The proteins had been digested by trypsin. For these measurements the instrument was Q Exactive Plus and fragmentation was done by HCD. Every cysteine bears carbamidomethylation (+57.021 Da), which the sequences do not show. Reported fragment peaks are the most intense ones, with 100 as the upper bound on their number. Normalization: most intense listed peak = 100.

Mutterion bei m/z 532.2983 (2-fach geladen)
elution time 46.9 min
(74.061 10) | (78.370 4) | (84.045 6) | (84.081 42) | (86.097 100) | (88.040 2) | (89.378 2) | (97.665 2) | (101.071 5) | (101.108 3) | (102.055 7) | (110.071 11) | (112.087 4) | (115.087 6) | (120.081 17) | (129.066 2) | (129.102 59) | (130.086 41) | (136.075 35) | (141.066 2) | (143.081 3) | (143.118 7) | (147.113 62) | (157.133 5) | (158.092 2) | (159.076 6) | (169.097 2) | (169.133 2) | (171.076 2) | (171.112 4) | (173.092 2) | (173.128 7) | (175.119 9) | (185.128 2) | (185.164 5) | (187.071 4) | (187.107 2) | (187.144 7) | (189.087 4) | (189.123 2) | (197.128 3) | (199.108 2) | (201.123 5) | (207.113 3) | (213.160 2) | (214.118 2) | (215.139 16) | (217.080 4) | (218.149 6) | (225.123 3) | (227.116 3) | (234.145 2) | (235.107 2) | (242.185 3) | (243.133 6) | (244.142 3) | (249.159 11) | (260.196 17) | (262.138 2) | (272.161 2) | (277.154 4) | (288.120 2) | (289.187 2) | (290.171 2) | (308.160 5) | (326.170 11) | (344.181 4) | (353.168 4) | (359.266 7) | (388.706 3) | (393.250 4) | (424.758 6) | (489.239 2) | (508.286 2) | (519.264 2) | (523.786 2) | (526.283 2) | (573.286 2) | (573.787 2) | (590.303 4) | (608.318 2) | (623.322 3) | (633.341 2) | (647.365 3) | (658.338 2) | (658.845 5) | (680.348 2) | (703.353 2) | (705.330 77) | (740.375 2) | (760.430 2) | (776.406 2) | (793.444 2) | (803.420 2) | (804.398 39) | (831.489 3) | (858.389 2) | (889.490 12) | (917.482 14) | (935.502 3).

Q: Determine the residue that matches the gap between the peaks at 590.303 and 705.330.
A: Here the gap is 115.027, a match for aspartate (D) with its residue mass of 115.027.

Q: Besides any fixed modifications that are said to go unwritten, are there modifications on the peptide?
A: Negative.

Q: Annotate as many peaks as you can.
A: 86.097 is imm L/I, 705.330 is b6, 147.113 is y1, 129.102 is y1-H2O, 84.081 is imm K-NH3, 130.086 is y1-NH3, 804.398 is b7, 260.196 is y2, 120.081 is imm F, 917.482 is b8, 889.490 is a8, 359.266 is y3, 84.045 is imm Q-NH3, 159.076 is int. AD-CO, 185.164 is int. VL-CO, 101.071 is imm Q, 187.071 is int. AD, 112.087 is imm R-NH3, 353.168 is b6^2, 590.303 is b5, 101.108 is imm K, 227.116 is b2-NH3, 242.185 is y2-H2O, 244.142 is b2, 88.040 is imm D, 803.420 is y7-NH3, 519.264 is b4, 213.160 is int. VL, 523.786 is precursor-NH3^2, 776.406 is a7

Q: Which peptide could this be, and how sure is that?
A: SRQFADVLK (high)

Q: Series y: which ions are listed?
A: y1, y2 and y3.